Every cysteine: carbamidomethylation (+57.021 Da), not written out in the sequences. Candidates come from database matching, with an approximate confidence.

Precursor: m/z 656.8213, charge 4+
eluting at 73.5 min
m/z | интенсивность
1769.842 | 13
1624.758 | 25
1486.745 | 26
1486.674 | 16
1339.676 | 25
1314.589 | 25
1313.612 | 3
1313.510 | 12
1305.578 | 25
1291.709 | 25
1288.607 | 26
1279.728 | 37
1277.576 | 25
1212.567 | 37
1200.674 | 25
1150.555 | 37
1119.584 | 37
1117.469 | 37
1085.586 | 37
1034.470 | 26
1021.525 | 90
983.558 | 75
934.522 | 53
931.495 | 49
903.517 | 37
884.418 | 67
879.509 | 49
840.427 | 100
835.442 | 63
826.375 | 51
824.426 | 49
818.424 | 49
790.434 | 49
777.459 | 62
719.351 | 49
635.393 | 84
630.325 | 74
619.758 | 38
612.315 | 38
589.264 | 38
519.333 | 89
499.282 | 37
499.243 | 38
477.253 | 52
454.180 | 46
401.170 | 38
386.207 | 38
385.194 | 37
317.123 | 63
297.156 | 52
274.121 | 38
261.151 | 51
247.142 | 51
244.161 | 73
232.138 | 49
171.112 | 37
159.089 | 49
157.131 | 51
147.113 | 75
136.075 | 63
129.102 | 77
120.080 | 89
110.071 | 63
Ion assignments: F immonium (120.080) | y1-H2O (129.102) | y1 (147.113) | a2 (157.131) | W immonium (159.089) | b5-H2O (499.243) | y4 (519.333) | b6-H2O (612.315) | b6 (630.325) | y13²⁺ (719.351) | y7 (835.442) | b8-NH3 (840.427) | y16²⁺ (884.418) | y9 (1021.525) | y10 (1150.555)
Proposed sequence: LAMNSIINGSWGTEESVSDNPFKK
Confidence in the match: very likely
Elemental formula: C114H178N30O39S
Error: -1.0 ppm
Cleavages seen: 8 of 23
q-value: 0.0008
Protein match: Uncharacterized protein lgals4 isoform X3 (lgals4, A0A9R0BDJ3)
Organism: Cyprinus carpio
Precursor neutral mass: 2623.256 Da
Order taken from the database: L1-I6, I7-N8, G9-W11, G12-E14, S16-V17, S18-N20, P21-K23

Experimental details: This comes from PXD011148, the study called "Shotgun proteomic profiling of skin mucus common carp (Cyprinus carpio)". Sample species: Cyprinus carpio. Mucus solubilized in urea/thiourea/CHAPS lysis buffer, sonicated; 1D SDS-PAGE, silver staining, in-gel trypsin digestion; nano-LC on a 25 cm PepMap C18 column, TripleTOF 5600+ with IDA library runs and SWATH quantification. Conditions of this sample: material: skin mucus; treatment: Ichthyophthirius multifiliis exposure by cohabitation; time: 1 day post-exposure; group: exposed 1 day. Proteins were proteolysed with trypsin. The mass spectrometer used for acquisition was TripleTOF 5600.